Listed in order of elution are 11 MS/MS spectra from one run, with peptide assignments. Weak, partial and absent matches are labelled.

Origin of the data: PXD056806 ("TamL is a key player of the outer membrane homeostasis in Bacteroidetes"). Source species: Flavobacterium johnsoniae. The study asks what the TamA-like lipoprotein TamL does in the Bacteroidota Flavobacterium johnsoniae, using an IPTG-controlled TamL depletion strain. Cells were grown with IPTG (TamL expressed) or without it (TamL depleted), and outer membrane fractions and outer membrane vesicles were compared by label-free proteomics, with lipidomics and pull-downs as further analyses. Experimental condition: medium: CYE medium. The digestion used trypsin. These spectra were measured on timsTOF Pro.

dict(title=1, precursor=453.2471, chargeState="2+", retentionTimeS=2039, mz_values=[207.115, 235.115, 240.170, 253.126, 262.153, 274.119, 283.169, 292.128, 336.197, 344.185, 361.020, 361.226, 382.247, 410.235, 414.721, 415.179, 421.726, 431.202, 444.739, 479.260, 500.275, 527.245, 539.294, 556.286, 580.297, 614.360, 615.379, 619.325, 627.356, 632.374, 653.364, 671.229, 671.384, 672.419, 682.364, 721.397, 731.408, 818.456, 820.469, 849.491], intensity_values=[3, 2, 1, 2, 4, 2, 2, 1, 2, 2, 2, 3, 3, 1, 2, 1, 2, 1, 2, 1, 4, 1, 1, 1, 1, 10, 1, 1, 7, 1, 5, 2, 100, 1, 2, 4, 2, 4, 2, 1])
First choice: SFGGT[Dehydrated]LVSR [fairly high]
Mods: dehydration on T5
Molecular formula: C40H64N12O12
Calculated mass: 904.4767 Da
Share of listed intensity explained: 71%
Labelled peaks: a2 207.115, y2 262.153, b3-H2O 274.119, b3 292.128, y7++ 336.197, y3 361.226, prec-NH3++ 444.739, y6 614.360, y7-H2O 653.364, y7 671.384, y8 818.456

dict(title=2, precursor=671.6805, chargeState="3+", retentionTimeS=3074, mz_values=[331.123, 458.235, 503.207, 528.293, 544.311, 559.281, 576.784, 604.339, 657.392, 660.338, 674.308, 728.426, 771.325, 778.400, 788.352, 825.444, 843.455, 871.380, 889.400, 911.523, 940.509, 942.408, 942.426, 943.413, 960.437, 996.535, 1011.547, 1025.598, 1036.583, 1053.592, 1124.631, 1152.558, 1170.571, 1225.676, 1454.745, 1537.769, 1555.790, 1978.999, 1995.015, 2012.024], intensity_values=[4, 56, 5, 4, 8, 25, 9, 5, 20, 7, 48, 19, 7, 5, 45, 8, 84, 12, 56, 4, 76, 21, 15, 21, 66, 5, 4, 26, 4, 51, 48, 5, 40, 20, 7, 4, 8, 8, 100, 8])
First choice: KTSGLGIADPIATNDTPEGR [high]
Mods: none
Molecular formula: C84H141N25O32
Calculated mass: 2012.0174 Da
Share of listed intensity explained: 81%
Peptide ends: one end was not made by the enzyme
Labelled peaks: internal TND 331.123, y4 458.235, b6 544.311, y5 559.281, y11-H2O++ 576.784, b13-H2O++ 604.339, b7 657.392, y6 674.308, b8 728.426, y7-NH3 771.325, b16++ 778.400, y7 788.352, b9-H2O 825.444, b9 843.455, y8 889.400, b10 940.509, y9-H2O 942.426, y9-NH3 943.413, y9 960.437, a11 1025.598, b11 1053.592, b12 1124.631, y11-H2O 1152.558, y11 1170.571, b13 1225.676, b15 1454.745, b16-H2O 1537.769, b16 1555.790

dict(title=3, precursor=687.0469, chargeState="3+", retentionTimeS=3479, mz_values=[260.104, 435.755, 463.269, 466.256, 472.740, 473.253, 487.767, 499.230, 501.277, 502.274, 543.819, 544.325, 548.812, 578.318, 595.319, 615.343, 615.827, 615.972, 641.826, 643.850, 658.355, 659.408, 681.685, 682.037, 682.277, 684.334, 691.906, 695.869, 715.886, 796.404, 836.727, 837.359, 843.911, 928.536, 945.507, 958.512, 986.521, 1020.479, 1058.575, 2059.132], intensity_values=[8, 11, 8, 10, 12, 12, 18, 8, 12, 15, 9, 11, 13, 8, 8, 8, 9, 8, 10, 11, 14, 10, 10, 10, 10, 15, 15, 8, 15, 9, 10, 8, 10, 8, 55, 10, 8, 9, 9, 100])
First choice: KKGDTVLAGMIN[Deamidated]GNTIAQVK [medium]; else KKGDTVLAGMINGN[Deamidated]TIAQVK [very low]
Labelled peaks for the first candidate: b9++ 435.755, y9++ 473.253, b10++ 501.277, b11-H2O++ 548.812, y11++ 595.319, b12++ 615.343, b13++ 643.850, y6 659.408, y14++ 715.886, y9 945.507, y10 1058.575, prec 2059.132

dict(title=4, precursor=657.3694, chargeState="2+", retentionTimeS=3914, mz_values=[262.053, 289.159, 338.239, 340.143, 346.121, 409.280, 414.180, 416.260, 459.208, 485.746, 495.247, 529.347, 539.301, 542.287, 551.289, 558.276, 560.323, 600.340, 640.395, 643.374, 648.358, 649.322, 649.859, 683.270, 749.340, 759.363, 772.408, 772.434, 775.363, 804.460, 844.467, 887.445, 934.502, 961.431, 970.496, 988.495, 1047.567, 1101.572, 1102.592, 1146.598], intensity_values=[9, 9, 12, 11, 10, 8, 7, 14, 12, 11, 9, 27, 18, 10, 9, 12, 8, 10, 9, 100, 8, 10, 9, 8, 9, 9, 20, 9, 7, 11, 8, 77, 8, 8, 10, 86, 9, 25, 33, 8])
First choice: VLLTDEPSLAAGK [fairly high]
Mods: none
Molecular formula: C58H100N14O20
Calculated mass: 1312.7238 Da
Share of listed intensity explained: 56%
Peptide ends: one end was not made by the enzyme
Labelled peaks: internal TDE 346.121, b4-H2O 409.280, internal LTDE 459.208, y10-H2O++ 485.746, y11-H2O++ 542.287, y11++ 551.289, y7 643.374, prec-H2O++ 648.358, y8 772.408, y9 887.445, y10-H2O 970.496, y10 988.495, y11 1101.572

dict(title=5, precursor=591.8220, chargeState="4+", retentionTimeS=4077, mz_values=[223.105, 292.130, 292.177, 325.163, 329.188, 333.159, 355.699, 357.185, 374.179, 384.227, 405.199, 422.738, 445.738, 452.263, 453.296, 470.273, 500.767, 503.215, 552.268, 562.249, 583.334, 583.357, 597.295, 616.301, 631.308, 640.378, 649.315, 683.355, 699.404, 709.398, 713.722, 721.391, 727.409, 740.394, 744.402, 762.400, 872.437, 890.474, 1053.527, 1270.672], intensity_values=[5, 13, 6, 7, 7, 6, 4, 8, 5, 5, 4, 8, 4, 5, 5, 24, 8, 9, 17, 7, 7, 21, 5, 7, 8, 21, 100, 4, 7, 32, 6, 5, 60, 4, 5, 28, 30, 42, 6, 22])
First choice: IVDGELELTLN[Deamidated]GRNAPSLHVSK at M+1 [low]
Labelled peaks: y5++ 292.177, y7++ 384.227, y4-H2O 452.263, y4 470.273, y11++ 583.334, y5 583.357

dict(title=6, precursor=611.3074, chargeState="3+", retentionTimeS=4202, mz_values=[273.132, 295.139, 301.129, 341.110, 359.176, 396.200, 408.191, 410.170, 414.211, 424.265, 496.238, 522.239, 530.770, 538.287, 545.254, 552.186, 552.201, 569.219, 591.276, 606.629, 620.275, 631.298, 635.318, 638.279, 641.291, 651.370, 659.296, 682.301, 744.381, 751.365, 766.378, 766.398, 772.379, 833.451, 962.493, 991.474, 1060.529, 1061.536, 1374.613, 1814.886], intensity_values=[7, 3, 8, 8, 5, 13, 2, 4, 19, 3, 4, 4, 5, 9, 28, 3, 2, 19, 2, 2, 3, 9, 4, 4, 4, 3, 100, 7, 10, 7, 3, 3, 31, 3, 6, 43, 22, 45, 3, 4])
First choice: HYLMNIPT[Dehydrated]NDIDLYK [fairly high]
Mods: dehydration on T8
Molecular formula: C84H126N20O24S
Calculated mass: 1830.8975 Da
Share of listed intensity explained: 62%
Labelled peaks: b4++ 273.132, internal PT[Dehydrated]N 295.139, b2 301.129, internal LMN 359.176, b3-H2O 396.200, b3 414.211, internal YLMN 522.239, y9++ 530.770, y4 538.287, b4 545.254, b10++ 591.276, a5 631.298, internal PT[Dehydrated]NDID 638.279, b5-H2O 641.291, y5 651.370, b5 659.296, a6 744.381, y6 766.398, b6 772.379, y9 1060.529

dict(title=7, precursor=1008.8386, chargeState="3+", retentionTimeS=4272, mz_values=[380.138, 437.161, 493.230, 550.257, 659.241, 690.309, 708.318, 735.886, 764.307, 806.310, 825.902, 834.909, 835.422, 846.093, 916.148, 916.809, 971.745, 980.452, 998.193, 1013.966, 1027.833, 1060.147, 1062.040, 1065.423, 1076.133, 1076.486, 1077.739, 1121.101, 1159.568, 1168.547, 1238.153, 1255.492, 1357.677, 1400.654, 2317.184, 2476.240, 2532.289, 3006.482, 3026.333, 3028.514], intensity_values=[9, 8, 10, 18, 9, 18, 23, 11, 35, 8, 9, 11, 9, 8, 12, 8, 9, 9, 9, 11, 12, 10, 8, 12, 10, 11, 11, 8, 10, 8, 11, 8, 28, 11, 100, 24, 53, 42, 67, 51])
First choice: N[Deamidated]YTIGGTPVPGQSPNAIPNPDLKWEETK [low]
Labelled peaks: b3 380.138, b4 493.230, b5 550.257, b7-H2O 690.309, b7 708.318, b12-H2O 1168.547, y23++ 1238.153, y21 2317.184, y24 2532.289

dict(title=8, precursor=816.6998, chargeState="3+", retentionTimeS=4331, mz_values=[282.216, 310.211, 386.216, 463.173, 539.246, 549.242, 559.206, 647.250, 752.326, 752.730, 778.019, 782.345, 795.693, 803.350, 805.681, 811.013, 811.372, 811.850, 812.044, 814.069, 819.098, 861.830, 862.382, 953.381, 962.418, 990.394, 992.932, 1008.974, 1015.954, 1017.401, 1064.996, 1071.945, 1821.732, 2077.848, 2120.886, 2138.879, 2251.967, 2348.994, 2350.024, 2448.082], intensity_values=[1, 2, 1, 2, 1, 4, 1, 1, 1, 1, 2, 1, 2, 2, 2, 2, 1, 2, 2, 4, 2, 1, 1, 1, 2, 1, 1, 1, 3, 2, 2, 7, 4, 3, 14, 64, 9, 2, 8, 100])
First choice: VPIPGYVGASGDTYANLADMENR, carrying a calcium ion in place of two protons (+37.947 Da) at an undetermined site [low]
Labelled peaks: a3 282.216, b3 310.211, y4 549.242, y5-NH3 647.250, prec-NH3+++ 811.013, y16++ 861.830, y8 962.418, y17 1821.732, y20-H2O 2120.886, y20 2138.879, y21 2251.967, y22 2348.994, prec 2448.082

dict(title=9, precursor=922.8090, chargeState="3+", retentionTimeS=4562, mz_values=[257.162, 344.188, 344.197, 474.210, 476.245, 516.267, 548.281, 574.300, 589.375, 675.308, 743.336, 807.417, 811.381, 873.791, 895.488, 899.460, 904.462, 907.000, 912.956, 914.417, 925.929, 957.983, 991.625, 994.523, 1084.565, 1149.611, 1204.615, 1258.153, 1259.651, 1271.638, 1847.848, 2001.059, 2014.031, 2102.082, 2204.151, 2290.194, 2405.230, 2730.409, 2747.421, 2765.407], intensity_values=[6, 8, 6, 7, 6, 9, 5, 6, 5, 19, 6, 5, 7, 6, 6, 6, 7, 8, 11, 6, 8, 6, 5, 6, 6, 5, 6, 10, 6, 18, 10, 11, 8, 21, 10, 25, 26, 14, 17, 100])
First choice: FTLN[Deamidated]STTSTGEIVISYLGYENKTVK [medium]
Labelled peaks: b3-H2O 344.197, y5 589.375, y24+++ 873.791, y16++ 907.000, y23++ 1259.651, y18 2001.059, y19 2102.082, y21 2290.194, y22 2405.230

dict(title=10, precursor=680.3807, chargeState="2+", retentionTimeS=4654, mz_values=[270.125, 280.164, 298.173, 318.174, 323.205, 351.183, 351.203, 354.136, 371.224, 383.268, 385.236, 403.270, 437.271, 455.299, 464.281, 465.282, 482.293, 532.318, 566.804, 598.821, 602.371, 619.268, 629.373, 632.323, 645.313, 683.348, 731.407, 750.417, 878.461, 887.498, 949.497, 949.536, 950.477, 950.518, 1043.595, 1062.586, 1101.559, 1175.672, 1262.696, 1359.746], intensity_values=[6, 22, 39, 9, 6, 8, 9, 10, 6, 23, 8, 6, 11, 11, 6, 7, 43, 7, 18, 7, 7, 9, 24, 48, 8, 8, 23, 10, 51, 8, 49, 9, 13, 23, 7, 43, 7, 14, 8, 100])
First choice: PSIIAFVEGGEIK [high]
Mods: none
Molecular formula: C63H102N14O19
Calculated mass: 1358.7446 Da
Share of listed intensity explained: 65%
Peptide ends: one end was not made by the enzyme
Labelled peaks: b3-H2O 280.164, b3 298.173, y3-H2O 371.224, b5-H2O 464.281, b5 482.293, b6 629.373, y6 632.323, y7 731.407, y8 878.461, y9 949.497, y10 1062.586, y11 1175.672, y12 1262.696, prec 1359.746

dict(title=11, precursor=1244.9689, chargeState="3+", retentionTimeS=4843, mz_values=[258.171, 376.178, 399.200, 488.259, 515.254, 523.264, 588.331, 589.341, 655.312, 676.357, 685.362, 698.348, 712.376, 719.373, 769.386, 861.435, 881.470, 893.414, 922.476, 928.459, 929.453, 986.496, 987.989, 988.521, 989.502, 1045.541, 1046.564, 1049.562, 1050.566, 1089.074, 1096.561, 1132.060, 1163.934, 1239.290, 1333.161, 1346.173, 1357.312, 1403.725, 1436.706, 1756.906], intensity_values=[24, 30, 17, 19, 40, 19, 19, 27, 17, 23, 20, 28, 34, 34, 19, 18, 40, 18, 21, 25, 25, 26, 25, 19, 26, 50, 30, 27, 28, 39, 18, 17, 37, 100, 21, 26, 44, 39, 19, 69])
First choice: TQWVGLDGAPETSTLSLNTPINSSNVGLGFSLVNDK at M+1 [low]
Labelled peaks: y3 376.178, y9-NH3++ 488.259, b4 515.254, y5 588.331, b6 685.362, y8-H2O 861.435, y18-H2O++ 922.476, b9 928.459, y19++ 988.521, y10 1049.562, y10 isotope 1050.566, b17 1756.906